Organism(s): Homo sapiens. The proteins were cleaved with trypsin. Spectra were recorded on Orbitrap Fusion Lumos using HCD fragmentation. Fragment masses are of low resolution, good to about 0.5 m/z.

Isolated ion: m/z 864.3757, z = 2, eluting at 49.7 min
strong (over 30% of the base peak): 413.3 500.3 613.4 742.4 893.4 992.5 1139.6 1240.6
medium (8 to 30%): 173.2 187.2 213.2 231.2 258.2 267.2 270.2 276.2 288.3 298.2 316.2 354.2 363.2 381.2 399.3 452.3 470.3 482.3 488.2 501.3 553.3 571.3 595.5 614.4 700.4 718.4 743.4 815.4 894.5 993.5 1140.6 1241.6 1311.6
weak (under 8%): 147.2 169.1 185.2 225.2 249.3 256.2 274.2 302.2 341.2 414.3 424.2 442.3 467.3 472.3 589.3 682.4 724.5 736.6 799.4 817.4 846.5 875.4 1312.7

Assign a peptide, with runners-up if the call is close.
EGETATFVC(+47.98)ELSHEK
Est. probability: 90%

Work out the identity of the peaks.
{"y1": 147.2, "b2-H2O": 169.1, "b2": 187.2, "y2-H2O": 258.2, "y2": 276.2, "a3": 288.3, "b3-H2O": 298.2, "b3": 316.2, "b4-H2O": 399.3, "y3": 413.3, "y3 M+1": 414.3, "b5-H2O": 470.3, "y4-H2O": 482.3, "b5": 488.2, "y4": 500.3, "y4 M+1": 501.3, "b6-H2O": 571.3, "b6": 589.3, "y5-H2O": 595.5, "y5": 613.4, "y5 M+1": 614.4, "b7-H2O": 718.4, "y6-H2O": 724.5, "y6": 742.4, "y6 M+1": 743.4, "b8-H2O": 817.4, "y7-H2O": 875.4, "y7": 893.4, "y7 M+1": 894.5, "y8": 992.5, "y8 M+1": 993.5, "y9": 1139.6, "y9 M+1": 1140.6, "y10": 1240.6, "y10 M+1": 1241.6, "y11": 1311.6, "y11 M+1": 1312.7}

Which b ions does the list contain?
b2, b3, b5 and b6.

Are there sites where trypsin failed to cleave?
None.